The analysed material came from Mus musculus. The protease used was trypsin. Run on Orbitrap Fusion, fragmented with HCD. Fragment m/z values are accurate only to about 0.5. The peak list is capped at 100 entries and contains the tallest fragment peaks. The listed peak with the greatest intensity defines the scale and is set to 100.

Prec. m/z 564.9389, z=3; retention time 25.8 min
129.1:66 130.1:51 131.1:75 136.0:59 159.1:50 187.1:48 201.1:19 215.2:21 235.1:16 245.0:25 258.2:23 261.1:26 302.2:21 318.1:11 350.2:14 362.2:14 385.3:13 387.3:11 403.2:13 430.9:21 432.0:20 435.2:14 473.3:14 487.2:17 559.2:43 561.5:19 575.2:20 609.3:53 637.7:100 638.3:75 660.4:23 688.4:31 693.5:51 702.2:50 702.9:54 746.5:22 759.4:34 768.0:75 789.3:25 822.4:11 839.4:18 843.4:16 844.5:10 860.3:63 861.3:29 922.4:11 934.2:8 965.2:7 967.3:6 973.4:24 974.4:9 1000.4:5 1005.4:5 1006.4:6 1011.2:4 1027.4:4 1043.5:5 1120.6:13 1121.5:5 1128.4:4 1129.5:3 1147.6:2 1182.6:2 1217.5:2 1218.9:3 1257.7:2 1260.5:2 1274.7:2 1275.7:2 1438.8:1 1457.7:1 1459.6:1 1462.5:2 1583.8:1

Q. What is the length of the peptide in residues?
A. Residues: 16.

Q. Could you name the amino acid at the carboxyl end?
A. Lysine, K.

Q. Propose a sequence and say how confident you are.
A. SAMEGPFIADDRGAQK
Match probability: 0.99

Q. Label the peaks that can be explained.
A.
y1-H2O: 129.1
a2: 131.1
b2: 159.1
y2-NH3: 258.2
y4: 403.2
y8 2+: 430.9
y9 2+: 487.2
y11 2+: 609.3
y12 2+: 637.7
y13 2+ or b7-H2O: 702.2
y14 2+: 768.0
y7: 789.3
y8: 860.3
y8 M+1: 861.3
y9: 973.4
y9 M+1: 974.4
y10: 1120.6
y10 M+1: 1121.5
y11: 1217.5
y12-NH3: 1257.7
y12: 1274.7
y12 M+1: 1275.7

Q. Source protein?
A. Centriolar coiled-coil protein of 110 kDa (Ccp110, Q7TSH4), residues 476 to 491.

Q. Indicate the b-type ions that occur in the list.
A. b2.

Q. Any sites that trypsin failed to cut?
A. No cut occurred after R12, so the count is 1.

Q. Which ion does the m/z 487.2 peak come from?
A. At m/z 487.2: y9 2+, corresponding to the last 9 residues (IADDRGAQK), charge 2+.